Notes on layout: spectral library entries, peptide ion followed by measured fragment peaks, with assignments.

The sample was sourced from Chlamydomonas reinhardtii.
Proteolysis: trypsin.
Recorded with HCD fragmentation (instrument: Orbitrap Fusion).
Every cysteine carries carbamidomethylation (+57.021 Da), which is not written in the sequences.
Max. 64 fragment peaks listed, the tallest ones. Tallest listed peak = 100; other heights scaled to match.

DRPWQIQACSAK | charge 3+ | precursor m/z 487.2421
110.071 [6];
120.081 [10];
129.102 [11] "y1-H2O+";
130.065 [28];
147.113 [10] "y1+";
173.480 [100];
173.485 [40];
175.119 [9];
200.139 [6] "y2-H2O+";
255.109 [17] "b2-NH3+";
263.218 [6];
264.139 [23];
272.135 [14] "b2+";
278.137 [8] "b4++";
280.984 [6];
305.182 [17] "y3+";
319.655 [11];
323.652 [8] "y6-H2O++";
329.971 [6];
342.166 [22] "b5++";
343.107 [8];
345.140 [8];
401.286 [7];
423.246 [7];
429.159 [7];
436.222 [6];
443.868 [6];
465.212 [23] "y4+";
472.323 [6];
517.310 [16];
527.271 [8] "a4+";
536.250 [47] "y5+";
554.269 [7];
555.267 [34] "b4+";
572.294 [17];
622.331 [8];
646.299 [11] "y6-H2O+";
647.283 [36] "y6-NH3+";
655.331 [22] "a5+";
664.308 [54] "y6+";
683.326 [82] "b5+";
727.692 [6];
745.421 [16];
760.270 [7];
760.583 [6];
768.416 [7] "a6+";
777.392 [32] "y7+";
791.172 [6];
794.765 [6];
796.410 [13] "b6+";
798.339 [6];
873.478 [6];
953.371 [6];
987.141 [6];
1120.316 [6];
1122.455 [6];
1132.596 [6];
1147.997 [6];
1200.495 [6];
1207.833 [6];
1213.181 [7];
1227.953 [7];
1247.141 [6];
1388.205 [6]
Chance of being right: 0.99

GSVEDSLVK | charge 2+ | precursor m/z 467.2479
117.066 [6] "a2+";
127.050 [2] "b2-H2O+";
129.102 [8] "y1-H2O+";
130.086 [7] "y1-NH3+";
141.102 [3];
145.061 [8] "b2+";
147.113 [16] "y1+";
159.113 [15] "internal SV-CO";
173.128 [2] "internal SL-CO";
173.480 [6];
173.484 [6];
175.119 [2];
185.165 [24];
187.108 [3] "internal SV";
198.124 [5];
199.180 [2];
201.123 [12] "internal SL";
213.160 [7];
226.118 [19] "b3-H2O+";
228.171 [3] "y2-H2O+";
229.118 [9] "internal VE";
245.076 [2] "internal ED";
246.181 [17] "y2+";
258.145 [2];
296.087 [3];
298.139 [7] "internal SVE-H2O";
300.191 [2] "internal SLV";
314.098 [6] "internal EDS-H2O";
316.150 [3] "internal SVE";
332.108 [8] "internal EDS";
344.145 [2] "internal VED";
355.161 [2] "b4-H2O+";
359.265 [3] "y3+";
389.214 [3];
395.221 [18] "y7++";
399.187 [5];
409.171 [2];
413.166 [2];
415.218 [3] "internal DSLV";
417.199 [3];
417.213 [3];
427.182 [9];
431.177 [3] "internal SVED";
445.192 [9] "internal EDSL";
446.297 [16] "y4+";
458.242 [10] "parent-H2O++";
470.188 [2] "b5-H2O+";
504.241 [5];
516.266 [4];
526.250 [3];
544.261 [7];
561.324 [37] "y5+";
562.276 [2];
633.314 [2];
649.308 [2];
651.309 [6];
670.304 [2] "b7-H2O+";
672.356 [15] "y6-H2O+";
690.366 [100] "y6+";
705.319 [3];
722.346 [35];
771.425 [2] "y7-H2O+";
789.435 [31] "y7+";
821.417 [4]
Chance of being right: 0.99

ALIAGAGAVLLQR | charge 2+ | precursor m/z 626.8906
129.102 [7];
136.076 [9];
143.118 [5];
157.133 [16] "a2+";
159.092 [6];
173.479 [44];
173.484 [100];
175.119 [7] "y1+";
185.128 [17] "b2+";
220.380 [5];
221.084 [5];
238.395 [5];
247.402 [5];
284.310 [5];
298.212 [13] "b3+";
311.701 [6];
313.187 [6] "internal IAGA";
322.103 [5];
326.441 [6];
344.641 [5];
346.559 [5];
351.770 [5];
384.224 [8];
409.652 [5];
454.266 [7];
459.344 [6];
472.248 [5];
478.248 [5];
490.053 [5];
500.424 [5];
503.041 [5];
529.346 [8] "y4+";
577.294 [5];
582.877 [5];
615.083 [6];
630.490 [6];
632.264 [6];
648.472 [6];
655.874 [5];
688.871 [5];
703.640 [6];
729.032 [5];
732.946 [5];
752.339 [5];
756.472 [32] "y7+";
827.510 [6] "y8+";
874.882 [5];
884.532 [46] "y9+";
891.668 [5];
906.523 [5];
955.567 [42] "y10+";
961.509 [9];
1033.490 [6];
1038.166 [5];
1068.648 [8] "y11+";
1080.759 [5];
1085.188 [5];
1085.724 [5];
1110.153 [5];
1116.373 [5];
1141.364 [5];
1149.587 [7];
1231.857 [6];
1237.840 [5]
Chance of being right: 0.99

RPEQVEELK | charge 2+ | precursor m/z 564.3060
129.102 [23] "y1-H2O+";
130.086 [11] "y1-NH3+";
147.113 [27] "y1+";
166.739 [6];
173.480 [33];
173.485 [33];
175.119 [5];
197.711 [5];
208.619 [5];
226.082 [26];
244.092 [10];
257.160 [7];
260.197 [28] "y2+";
264.097 [6];
272.171 [21];
296.328 [6];
297.119 [13];
313.150 [5];
325.127 [5];
416.749 [6];
476.225 [5];
500.575 [5];
501.698 [6];
511.262 [10] "b4+";
513.314 [100];
515.722 [10];
545.663 [5];
555.801 [7];
570.057 [5];
571.916 [5];
575.558 [5];
577.511 [6];
597.253 [6];
610.329 [13] "b5+";
628.341 [20];
635.499 [5];
673.249 [6];
697.788 [6];
698.304 [9];
701.774 [5];
739.373 [26] "b6+";
770.423 [5];
771.126 [5];
775.782 [5];
788.948 [5];
799.870 [5];
802.501 [6];
814.299 [5];
814.406 [31];
840.422 [8] "a7+";
844.660 [6];
856.416 [10];
868.414 [60] "b7+";
885.443 [23];
894.140 [5];
944.733 [5];
953.505 [11] "a8+";
959.038 [5];
971.504 [7] "y8+";
981.497 [16] "b8+";
1001.872 [6];
1093.592 [5];
1115.815 [6];
1124.519 [5]
Chance of being right: 0.99

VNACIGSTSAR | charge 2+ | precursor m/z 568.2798
133.043 [7] "immonium C(cam)";
150.781 [9];
150.784 [11];
150.787 [8];
152.114 [6];
173.481 [100];
173.486 [18];
175.119 [11] "y1+";
190.480 [7];
197.092 [9] "b2-NH3+";
214.119 [33] "b2+";
222.243 [6];
231.744 [6];
244.950 [6];
246.126 [7];
249.305 [7];
256.377 [6];
265.626 [6];
285.155 [24] "b3+";
311.842 [6];
316.939 [7];
320.276 [6];
323.033 [6];
325.284 [6];
363.735 [6];
364.695 [7];
426.206 [7] "y8++";
448.008 [8];
459.285 [6];
460.707 [7];
486.696 [8];
521.643 [6];
560.279 [9] "y6-H2O+";
578.289 [78] "y6+";
586.903 [6];
597.181 [7];
613.977 [6];
616.988 [7];
643.491 [7];
675.745 [6];
678.700 [6];
691.373 [44] "y7+";
708.651 [7];
718.099 [6];
744.211 [6];
750.122 [7];
771.820 [7];
780.442 [7];
785.346 [7];
815.872 [6];
836.195 [7];
851.404 [37] "y8+";
872.828 [6];
882.133 [7];
907.387 [7];
922.441 [53] "y9+";
937.127 [7];
958.740 [6];
992.133 [7];
1035.573 [6];
1047.448 [12];
1053.829 [8];
1105.841 [7];
1138.235 [6]
Chance of being right: 0.99